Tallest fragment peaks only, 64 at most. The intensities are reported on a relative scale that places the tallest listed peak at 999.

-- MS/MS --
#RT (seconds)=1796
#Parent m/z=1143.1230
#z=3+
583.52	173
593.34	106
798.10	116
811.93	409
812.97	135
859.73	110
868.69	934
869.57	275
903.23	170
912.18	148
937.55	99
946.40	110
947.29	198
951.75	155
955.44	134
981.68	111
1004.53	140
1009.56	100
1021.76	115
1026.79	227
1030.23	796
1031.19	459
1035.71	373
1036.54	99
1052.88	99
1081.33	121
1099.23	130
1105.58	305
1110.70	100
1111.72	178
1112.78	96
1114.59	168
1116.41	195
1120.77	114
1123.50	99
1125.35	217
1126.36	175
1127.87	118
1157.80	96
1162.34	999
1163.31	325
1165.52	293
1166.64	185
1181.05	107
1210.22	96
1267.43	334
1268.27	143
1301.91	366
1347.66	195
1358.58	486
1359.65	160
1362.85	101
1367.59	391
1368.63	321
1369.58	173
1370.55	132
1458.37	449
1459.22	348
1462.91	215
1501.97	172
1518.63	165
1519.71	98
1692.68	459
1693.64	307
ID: VSC(cam)HTTC(cam)YRPTC(cam)VISSC(cam)PRPLC(triox)C(cam)ASSC(cam)C(cam)
Posterior probability: 35%
Assigned peaks: b9^2+ at 583.52 | b13^2+ at 811.93 | b14^2+ at 868.69 | b15-18^2+ or y15^2+ at 903.23 | b15^2+ at 912.18 | b16^2+ at 955.44 | b8 at 1009.56 | b17^2+ at 1035.71 | y26^3+ at 1081.33 | y9 at 1105.58 | b19^2+ at 1162.34 | b9 at 1165.52 | b9 isotope at 1166.64 | y20^2+ at 1210.22 | b21^2+ at 1267.43 | y11 at 1358.58 | y11 isotope at 1359.65 | b24^2+ at 1458.37 | b25^2+ at 1501.97 | y12 at 1518.63 | y12 isotope at 1519.71 | y14 at 1692.68 | y14 isotope at 1693.64

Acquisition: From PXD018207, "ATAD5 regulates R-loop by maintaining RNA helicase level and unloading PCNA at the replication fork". Biological source: Homo sapiens. Recorded for this sample: strain: HEK293T; material: nuclear extract; extract: Strep-Tactin pull-down. The proteins were cleaved with trypsin. Instrument: Orbitrap Fusion Lumos, CID. Expect fragment mass errors of up to 0.5 m/z.